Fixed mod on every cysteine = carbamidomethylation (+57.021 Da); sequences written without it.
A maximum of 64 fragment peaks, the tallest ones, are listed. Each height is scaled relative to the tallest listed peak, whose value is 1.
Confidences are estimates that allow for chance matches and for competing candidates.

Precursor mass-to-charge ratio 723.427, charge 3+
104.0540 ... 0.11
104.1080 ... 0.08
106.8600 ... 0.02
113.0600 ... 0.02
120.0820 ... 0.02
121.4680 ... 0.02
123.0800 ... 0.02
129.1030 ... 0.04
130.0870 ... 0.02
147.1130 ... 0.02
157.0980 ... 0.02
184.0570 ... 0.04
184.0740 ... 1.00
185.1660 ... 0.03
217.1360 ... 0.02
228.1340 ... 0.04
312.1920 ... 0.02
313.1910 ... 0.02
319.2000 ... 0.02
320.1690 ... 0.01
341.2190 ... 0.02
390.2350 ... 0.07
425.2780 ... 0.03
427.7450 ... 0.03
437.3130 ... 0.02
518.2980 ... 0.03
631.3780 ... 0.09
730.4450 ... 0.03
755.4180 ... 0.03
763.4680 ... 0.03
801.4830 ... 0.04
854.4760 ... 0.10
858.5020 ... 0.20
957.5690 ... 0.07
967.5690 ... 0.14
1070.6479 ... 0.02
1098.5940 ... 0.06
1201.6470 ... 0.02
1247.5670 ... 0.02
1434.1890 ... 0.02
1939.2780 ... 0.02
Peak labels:
y(9)+: 858.5020
b(9)+: 967.5690
imm M: 104.0540
b(8)+: 854.4760
y(6)+: 631.3780
y(10)+: 957.5690
y(4)+: 390.2350
b(10)+: 1098.5940
int. VGA: 228.1340
y(1)-H2O+: 129.1030
y(8)+: 801.4830
y(7)+: 730.4450
b(7)+: 755.4180
y(5)+: 518.2980
b(4)+: 425.2780
y(11)+: 1070.6479
y(1)+: 147.1130
b(3)+: 312.1920
y(3)+: 319.2000
int. PIII: 437.3130
int. VG: 157.0980
int. VLQ: 341.2190
y(1)-NH3+: 130.0870
ID: TPIIIGCVIMIVGAVLQATAK (prob. 0.99)
Chemical formula: C98H174N24O26S2
Monoisotopic mass: 2167.2473 Da
Matched intensity: 46%
Taxon: Neurospora crassa
Observed mass: 2167.259 Da

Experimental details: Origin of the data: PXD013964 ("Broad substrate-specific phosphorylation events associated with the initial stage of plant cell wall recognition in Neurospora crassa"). Organism of origin: Neurospora crassa. Sample conditions: strain: FGSC 2489; genotype: wild type; medium: Vogel's salts, pre-grown on 2% sucrose; treatment: D-xylose; dose: 2 mM; time: 2 minute. The protease used was trypsin. Which instrument? Q Exactive.